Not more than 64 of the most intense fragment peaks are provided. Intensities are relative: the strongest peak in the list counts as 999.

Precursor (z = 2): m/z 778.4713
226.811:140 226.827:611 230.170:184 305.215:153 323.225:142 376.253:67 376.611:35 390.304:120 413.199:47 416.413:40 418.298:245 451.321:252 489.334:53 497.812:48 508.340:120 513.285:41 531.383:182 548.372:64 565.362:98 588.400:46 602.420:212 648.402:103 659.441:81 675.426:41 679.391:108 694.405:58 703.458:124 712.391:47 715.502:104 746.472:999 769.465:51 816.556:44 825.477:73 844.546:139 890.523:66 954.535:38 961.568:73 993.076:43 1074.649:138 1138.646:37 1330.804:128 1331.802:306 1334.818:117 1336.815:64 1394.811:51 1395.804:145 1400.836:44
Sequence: (tmtpro)-ILALEM(ox)GGK(tmtpro)
Confidence: 99%
Modified residues: a TMTpro tag on the N-terminus, oxidation on M6 and a TMTpro tag on K9
Chemical formula: C57[13C]14H124N12[15N]4O19S
Mass error: -1.3 ppm
Cleavages seen: 8 of 8
Protein: Succinylglutamic semialdehyde dehydrogenase (astD, Q6MRF6)
Protein positions: 253-261
Protein's organism: Bdellovibrio bacteriovorus
Residues whose order the peaks leave open: none
Fragment matches: 451.321 [y1], 508.340 [y2], 565.362 [y3], 712.391 [y4], 513.285 [y7++], 1138.646 [y8], 418.298 [b1], 531.383 [b2], 602.420 [b3], 715.502 [b4], 844.546 [b5], 648.402 [y4-CH4SO], 890.523 [y6-CH4SO], 961.568 [y7-CH4SO], 1074.649 [y8-CH4SO], 390.304 [a1], 816.556 [a5], 746.472 [prec-CH4SO++], 769.465 [prec-H2O++], 305.215 [tag ion]

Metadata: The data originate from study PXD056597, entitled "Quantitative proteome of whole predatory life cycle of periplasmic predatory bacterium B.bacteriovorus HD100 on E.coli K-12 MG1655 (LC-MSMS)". The material is from Bdellovibrio bacteriovorus HD100. Proteolytic enzyme: trypsin. Data acquired on Orbitrap Fusion Lumos.